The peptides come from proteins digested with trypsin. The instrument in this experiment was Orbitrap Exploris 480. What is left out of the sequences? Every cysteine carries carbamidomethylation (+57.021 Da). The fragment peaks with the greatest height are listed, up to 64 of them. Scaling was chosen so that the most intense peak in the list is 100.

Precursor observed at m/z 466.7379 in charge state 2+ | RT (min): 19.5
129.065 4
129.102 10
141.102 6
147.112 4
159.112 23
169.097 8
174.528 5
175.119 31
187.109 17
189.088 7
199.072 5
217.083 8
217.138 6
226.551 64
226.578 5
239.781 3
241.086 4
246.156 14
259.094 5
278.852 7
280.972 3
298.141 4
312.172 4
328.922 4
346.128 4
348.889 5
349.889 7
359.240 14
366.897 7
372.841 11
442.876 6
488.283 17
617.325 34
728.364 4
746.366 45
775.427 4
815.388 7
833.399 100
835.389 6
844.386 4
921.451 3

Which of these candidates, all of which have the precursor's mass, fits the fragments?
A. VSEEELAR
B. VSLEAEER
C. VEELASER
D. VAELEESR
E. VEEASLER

Answer: A (VSEEELAR).

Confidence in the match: 99%
Fragment assignments: 175.119 -> y1 | 246.156 -> y2 | 359.240 -> y3 | 488.283 -> y4 | 617.325 -> y5 | 746.366 -> y6 | 833.399 -> y7 | 187.109 -> b2 | 728.364 -> y6-H2O | 815.388 -> y7-H2O | 169.097 -> b2-H2O | 298.141 -> b3-H2O | 159.112 -> a2 | 189.088 -> internal-SE-CO | 199.072 -> internal-SE-H2O | 217.083 -> internal-SE | 259.094 -> internal-EE